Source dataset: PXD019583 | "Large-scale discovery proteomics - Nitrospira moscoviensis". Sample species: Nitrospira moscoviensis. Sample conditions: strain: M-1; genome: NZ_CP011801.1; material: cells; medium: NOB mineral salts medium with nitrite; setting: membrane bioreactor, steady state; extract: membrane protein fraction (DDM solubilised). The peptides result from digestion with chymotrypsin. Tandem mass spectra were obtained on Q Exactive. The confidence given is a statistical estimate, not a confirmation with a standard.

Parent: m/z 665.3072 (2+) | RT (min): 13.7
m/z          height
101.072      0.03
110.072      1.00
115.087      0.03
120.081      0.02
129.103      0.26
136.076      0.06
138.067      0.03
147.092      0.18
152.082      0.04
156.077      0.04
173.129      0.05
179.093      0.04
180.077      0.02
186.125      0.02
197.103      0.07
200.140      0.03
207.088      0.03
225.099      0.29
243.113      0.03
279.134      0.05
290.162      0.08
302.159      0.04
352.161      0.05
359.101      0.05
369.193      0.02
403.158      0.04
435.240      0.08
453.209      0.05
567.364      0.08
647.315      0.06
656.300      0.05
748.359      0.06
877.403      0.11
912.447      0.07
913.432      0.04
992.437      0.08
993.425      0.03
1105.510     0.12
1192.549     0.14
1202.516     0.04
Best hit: HSLDETPDRPY
Posterior probability: 99%
Modified residues: none
Chemical formula: C57H84N16O21
Intensity explained: 63%
Bonds covered: 8 of 10
Source protein: Putative dCTP deaminase (NITMOv2_3786, A0A0K2GHR9)
Taxon: Nitrospira moscoviensis
Observed mass: 1328.600 Da
Order not shown by the fragments: P7-D8, P10-Y11
Fragment assignments: 279.13 [y2], 435.24 [y3], 647.32 [y5], 748.36 [y6], 877.40 [y7], 992.44 [y8], 1105.51 [y9], 1192.55 [y10], 225.10 [b2], 453.21 [b4], 207.09 [b2-H2O], 197.10 [a2], 656.30 [precursor-H2O 2+], 110.07 [imm H], 136.08 [imm Y]